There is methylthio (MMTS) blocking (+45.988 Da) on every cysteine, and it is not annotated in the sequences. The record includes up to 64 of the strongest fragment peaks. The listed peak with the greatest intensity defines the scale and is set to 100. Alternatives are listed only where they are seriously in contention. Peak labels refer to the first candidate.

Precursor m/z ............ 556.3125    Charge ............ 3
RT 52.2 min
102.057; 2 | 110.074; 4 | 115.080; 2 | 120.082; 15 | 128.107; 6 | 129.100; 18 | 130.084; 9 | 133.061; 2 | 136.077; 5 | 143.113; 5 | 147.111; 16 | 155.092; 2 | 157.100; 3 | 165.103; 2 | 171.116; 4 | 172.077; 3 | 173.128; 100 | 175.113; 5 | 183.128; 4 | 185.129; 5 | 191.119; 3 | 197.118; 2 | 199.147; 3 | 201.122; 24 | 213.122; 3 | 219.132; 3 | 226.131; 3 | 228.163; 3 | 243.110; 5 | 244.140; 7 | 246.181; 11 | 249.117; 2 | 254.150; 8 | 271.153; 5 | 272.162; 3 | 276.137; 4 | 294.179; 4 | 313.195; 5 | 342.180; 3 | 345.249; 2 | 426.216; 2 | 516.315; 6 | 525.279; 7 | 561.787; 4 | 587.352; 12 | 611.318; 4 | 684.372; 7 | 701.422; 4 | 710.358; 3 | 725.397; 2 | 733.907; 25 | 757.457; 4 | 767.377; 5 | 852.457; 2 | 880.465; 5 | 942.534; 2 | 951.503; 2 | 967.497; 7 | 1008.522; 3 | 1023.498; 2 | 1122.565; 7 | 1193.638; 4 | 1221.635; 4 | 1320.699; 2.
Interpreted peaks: {"115.08": "y2-NH3++", "130.08": "y1-NH3+", "147.11": "y1+", "173.13": "y3++", "185.13": "int(LA)", "201.12": "b2+", "243.11": "int(AGN)", "246.18": "y2+", "294.18": "y6++", "345.25": "y3+", "516.32": "y5+", "587.35": "y6+", "684.37": "y15++", "725.40": "b7+", "733.91": "y16++", "757.46": "y8+", "942.53": "y11+", "967.50": "b11+"}
Assignment: SIVGRPDGGAGLAGNVVK
Estimated probability: 99%
Modified residues: none
Calculated mass: 1665.9162 Da
Precursor mass error: -0.3 ppm
From protein: asparagine--tRNA ligase (KY290_006132, A0ABQ7WGK2)
Location: 31-48
Observed mass: 1665.916 Da
Residues whose order the peaks leave open: S1-I2, G4-D7, G8-A10, G14-N15

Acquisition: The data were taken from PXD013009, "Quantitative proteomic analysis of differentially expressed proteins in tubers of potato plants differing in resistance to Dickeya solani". Sample organism: Solanum tuberosum. The sample: material: tuber tissue. Peptides were generated by digestion with trypsin. Spectrometer: Q Exactive.